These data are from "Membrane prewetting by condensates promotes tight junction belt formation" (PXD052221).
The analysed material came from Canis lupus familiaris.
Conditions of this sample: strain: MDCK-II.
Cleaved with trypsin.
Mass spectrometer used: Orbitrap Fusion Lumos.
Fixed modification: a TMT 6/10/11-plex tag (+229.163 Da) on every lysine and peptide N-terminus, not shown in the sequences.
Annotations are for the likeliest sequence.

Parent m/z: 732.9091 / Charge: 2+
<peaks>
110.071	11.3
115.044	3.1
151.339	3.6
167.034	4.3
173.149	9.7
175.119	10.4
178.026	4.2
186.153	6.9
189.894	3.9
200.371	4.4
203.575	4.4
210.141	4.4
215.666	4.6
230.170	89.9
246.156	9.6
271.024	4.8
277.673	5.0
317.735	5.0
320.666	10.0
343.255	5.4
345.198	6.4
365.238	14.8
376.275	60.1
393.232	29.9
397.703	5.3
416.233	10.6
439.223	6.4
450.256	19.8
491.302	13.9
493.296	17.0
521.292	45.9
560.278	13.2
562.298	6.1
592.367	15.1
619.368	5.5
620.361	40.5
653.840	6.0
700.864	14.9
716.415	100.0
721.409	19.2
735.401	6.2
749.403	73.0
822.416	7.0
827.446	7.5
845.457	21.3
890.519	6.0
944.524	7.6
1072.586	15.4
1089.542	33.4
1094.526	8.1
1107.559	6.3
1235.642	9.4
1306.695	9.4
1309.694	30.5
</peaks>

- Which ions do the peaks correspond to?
  cleaved tag	230.17
a1	365.24
y1	376.28
b1	393.23
b2	450.26
y2	491.30
a3	493.30
b3	521.29
a4	592.37
y3	619.37
b4	620.36
y4	716.42
a5	721.41
b5	749.40
y5-H2O	827.45
y5	845.46
y6	944.52
y8	1072.59
b8	1089.54

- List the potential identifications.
  YGAVEPQDK (confident, 99%)

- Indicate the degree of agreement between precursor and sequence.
  Referenced to the computed m/z of 732.9086, the error is +0.7 ppm.

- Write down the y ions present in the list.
  y1, y2, y3, y4, y5, y6 and y8.